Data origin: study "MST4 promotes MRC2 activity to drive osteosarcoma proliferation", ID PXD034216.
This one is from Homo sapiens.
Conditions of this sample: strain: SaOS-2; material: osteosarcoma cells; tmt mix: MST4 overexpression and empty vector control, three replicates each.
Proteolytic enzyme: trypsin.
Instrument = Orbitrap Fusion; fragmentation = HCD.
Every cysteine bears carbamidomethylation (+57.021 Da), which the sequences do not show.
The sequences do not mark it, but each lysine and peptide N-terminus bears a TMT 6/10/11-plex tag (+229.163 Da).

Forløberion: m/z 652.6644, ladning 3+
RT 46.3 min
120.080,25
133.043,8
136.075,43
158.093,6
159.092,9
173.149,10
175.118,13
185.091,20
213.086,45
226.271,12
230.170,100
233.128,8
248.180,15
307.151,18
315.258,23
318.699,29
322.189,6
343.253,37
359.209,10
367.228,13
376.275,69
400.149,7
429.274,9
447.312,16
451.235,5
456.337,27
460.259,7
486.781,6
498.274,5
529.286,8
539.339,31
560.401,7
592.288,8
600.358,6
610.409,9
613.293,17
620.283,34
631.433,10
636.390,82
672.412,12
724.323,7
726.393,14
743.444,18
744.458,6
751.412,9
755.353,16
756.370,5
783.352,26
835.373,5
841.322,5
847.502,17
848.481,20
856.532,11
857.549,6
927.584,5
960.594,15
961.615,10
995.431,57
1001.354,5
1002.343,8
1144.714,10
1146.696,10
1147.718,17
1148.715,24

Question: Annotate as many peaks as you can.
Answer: y1 376.28 | y2 539.34 | y3 636.39 | y3²⁺ 318.70 | y4 751.41 | b1 359.21 | b2 460.26 | b4 783.35 | b6 995.43 | a4 755.35 | imm(C(cam)) 133.04 | imm(Y) 136.08 | whole tag 230.17

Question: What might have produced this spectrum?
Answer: ETCYPDIPDPYK (almost certain)